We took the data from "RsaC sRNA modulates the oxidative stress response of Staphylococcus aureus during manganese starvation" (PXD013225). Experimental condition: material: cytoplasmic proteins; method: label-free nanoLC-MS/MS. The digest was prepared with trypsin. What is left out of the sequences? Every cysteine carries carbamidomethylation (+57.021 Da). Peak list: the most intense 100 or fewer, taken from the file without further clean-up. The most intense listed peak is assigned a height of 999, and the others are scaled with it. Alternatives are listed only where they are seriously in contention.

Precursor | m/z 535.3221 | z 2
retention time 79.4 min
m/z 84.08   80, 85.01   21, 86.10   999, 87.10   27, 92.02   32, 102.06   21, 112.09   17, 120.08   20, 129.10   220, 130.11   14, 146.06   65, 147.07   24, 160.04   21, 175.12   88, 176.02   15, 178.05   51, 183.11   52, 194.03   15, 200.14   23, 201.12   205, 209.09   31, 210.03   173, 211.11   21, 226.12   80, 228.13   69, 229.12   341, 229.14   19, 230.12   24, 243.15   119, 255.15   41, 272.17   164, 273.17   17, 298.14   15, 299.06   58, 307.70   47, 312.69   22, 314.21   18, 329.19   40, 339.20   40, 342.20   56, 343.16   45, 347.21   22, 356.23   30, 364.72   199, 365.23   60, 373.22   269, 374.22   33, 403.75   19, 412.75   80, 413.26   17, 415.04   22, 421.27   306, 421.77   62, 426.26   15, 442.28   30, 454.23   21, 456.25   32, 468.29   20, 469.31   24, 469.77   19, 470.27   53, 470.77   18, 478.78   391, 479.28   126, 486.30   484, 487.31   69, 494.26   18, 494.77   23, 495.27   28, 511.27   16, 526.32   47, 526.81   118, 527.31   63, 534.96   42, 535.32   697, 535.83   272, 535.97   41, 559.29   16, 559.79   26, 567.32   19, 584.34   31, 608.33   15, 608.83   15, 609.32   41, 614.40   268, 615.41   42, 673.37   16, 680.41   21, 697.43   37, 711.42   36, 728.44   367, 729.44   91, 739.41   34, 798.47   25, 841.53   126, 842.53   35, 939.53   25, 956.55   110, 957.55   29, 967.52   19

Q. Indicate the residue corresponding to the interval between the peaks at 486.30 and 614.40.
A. Gap: 128.10 | Match: lysine (K) | Residue mass: 128.09

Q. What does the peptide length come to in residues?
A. Length: 9 residues.

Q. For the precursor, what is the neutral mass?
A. First m/z − 1.00728, then × 2: 1068.630 Da.

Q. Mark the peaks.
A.
Imm-K-NH3 84.08
Imm-L/I 86.10
Imm-L/I 13C 87.10
Imm-R-NH3 112.09
y1 175.12
int IN-CO 200.14
a2 201.12
b2-H2O 211.11
int IN 228.13
b2 229.12
int IN 13C 229.14
b2 13C 230.12
int NK 243.15
y2-NH3 255.15
y2 272.17
y2 13C 273.17
y5^2 307.70
a3 314.21
b3 342.20
int DIN 343.16
y6^2 364.72
y6^2 13C 365.23
y3 373.22
y3 13C 374.22
y7-NH3^2 412.75
y7-NH3^2 13C 413.26
y7^2 421.27
y7^2 13C 421.77
b4 456.25
y4-H2O 468.29
int INKI 469.31
y8-H2O^2 469.77
y8-NH3^2 470.27
y8-NH3^2 13C 470.77
y8^2 478.78
y8^2 13C 479.28
y4 486.30
y4 13C 487.31
parent-H2O^2 526.32
parent-NH3^2 526.81
parent-NH3^2 13C 527.31
parent^2 535.32
parent^2 13C 535.83
b5-NH3 567.32
b5 584.34
y5 614.40
y5 13C 615.41
b6-NH3 680.41
b6 697.43
y6-NH3 711.42
y6 728.44
y6 13C 729.44
b7 798.47
y7 841.53
y7 13C 842.53
y8-NH3 939.53
y8 956.55
y8 13C 957.55

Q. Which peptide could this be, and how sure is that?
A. IDINKITPR
Confidence: almost certain
Lower-ranked matches: nothing close